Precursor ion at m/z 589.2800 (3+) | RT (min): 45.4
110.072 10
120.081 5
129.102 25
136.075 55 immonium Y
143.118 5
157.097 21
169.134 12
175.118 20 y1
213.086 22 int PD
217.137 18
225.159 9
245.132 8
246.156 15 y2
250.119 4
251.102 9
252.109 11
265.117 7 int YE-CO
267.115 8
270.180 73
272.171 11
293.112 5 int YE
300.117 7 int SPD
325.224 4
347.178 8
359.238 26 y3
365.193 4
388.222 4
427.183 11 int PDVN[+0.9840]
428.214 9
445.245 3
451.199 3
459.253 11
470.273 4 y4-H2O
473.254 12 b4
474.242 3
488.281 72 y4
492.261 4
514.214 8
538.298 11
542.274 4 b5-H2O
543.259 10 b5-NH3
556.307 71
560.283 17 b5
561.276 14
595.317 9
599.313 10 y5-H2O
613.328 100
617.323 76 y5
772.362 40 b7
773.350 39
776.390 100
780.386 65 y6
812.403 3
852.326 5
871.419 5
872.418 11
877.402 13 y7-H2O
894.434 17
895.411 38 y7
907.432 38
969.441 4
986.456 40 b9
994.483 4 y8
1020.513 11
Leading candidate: KMNVSPDVN[+0.9840]YEELAR (90%)
Elemental formula: C75H120N20O27S
Theoretical neutral mass: 1764.8353 Da
Mass error: -9.7 ppm
Bond coverage: 10 of 14
Taxon: Homo sapiens
Measured neutral mass: 1764.818 Da
Order not fixed by the main ion series: K1-V4, P6-D7

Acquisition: Organism of origin: Homo sapiens. Protein cleavage by trypsin. Method used for fragmentation: HCD.